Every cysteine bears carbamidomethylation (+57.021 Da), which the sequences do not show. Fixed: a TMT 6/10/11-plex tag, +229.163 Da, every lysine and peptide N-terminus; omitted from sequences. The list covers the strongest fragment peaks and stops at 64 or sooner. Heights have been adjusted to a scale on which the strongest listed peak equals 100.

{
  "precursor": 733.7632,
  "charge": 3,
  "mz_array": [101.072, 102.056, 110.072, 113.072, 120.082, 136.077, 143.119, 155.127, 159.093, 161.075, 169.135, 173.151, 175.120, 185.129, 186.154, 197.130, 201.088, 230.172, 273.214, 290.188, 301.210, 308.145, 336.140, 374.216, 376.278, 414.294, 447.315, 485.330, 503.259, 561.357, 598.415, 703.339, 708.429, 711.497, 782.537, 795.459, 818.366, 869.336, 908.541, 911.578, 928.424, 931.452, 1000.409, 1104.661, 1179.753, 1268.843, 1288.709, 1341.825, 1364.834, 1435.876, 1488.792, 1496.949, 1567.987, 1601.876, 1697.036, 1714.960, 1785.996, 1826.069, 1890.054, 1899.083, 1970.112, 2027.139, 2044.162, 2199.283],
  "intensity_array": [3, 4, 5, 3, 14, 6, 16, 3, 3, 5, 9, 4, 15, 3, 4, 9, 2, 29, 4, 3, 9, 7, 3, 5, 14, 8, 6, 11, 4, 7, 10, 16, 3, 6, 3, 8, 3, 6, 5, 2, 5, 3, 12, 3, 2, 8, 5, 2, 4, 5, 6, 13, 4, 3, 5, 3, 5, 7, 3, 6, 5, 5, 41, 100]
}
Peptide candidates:
  ALAILAEKIDAEEAQR [very strong]
Modifications: only the fixed ones | Molecular formula: C91[13C]8H169N23[15N]2O30 | Calculated mass: 2198.2676 Da | Error: +0.1 ppm | Backbone bonds with an ion: 14 of 15 | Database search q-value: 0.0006 | Protein match: 2-(1,2-epoxy-1,2-dihydrophenyl)acetyl-CoA isomerase (H16_A3593, Q0K5S0) | Residues: 159-174 | Species: Cupriavidus necator | Measured neutral mass: 2198.268 Da
Interpreted peaks: 175.120 is y1, 374.216 is y3, 503.259 is y4, 703.339 is y6, 818.366 is y7, 931.452 is y8, 1288.709 is y9, 1488.792 is y11, 1601.876 is y12, 1714.960 is y13, 1785.996 is y14, 1899.083 is y15, 301.210 is b1, 414.294 is b2, 485.330 is b3, 598.415 is b4, 711.497 is b5, 782.537 is b6, 911.578 is b7, 1268.843 is b8, 1496.949 is b10, 1567.987 is b11, 1697.036 is b12, 1826.069 is b13, 308.145 is y5-NH3^2, 273.214 is a1, 2199.283 is prec, 101.072 is Imm-Q, 102.056 is Imm-E, 230.172 is whole tag

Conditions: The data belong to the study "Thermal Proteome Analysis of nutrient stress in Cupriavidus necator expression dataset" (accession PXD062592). Species sampled: Cupriavidus necator H16. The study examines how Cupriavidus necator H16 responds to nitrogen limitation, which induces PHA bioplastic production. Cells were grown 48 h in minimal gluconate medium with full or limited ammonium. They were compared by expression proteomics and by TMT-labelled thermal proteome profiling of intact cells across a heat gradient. Experimental condition: strain: H16; material: cells. Digestion enzyme: trypsin. The experiment used Q Exactive as its mass spectrometer. Note that fragments of known charge are reported as if singly charged.